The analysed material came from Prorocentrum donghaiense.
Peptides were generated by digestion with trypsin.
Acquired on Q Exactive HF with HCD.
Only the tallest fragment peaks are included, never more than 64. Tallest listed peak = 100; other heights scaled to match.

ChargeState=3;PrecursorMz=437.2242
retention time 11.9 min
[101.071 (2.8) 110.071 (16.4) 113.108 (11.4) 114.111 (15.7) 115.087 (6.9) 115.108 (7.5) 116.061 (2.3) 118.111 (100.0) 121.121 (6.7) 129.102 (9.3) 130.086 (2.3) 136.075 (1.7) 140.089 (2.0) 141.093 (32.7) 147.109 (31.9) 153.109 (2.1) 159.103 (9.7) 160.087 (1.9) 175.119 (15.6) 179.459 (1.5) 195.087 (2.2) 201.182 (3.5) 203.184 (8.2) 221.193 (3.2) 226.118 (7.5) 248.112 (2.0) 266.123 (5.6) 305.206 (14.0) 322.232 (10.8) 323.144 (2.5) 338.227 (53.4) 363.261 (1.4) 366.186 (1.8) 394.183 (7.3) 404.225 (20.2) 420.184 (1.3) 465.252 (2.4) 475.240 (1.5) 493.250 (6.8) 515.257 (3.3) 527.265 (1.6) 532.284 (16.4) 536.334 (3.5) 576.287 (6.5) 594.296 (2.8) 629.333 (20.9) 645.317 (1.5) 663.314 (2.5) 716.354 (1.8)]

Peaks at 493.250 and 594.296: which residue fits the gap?
Delta = 101.046; match: threonine (T) (residue mass 101.048).

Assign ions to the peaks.
175.119 y1 +R, 404.225 y3 +TQ, 532.284 y4 +Q, 629.333 y5 +P, 266.123 b3 +AGH, 323.144 b4 +G, 394.183 b5 +A, 493.250 b6 +V, 594.296 b7 +T, 515.257 y4-NH3, 248.112 b3-H2O, 475.240 b6-H2O, 576.287 b7-H2O, 663.314 b8-H2O, 101.071 a2, 366.186 a5, 465.252 a6, 110.071 immonium H

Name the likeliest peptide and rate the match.
AGHGAVTSPQTQR
Probability: 99%
Other candidates: nothing close

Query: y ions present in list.
y1, y3, y4 and y5.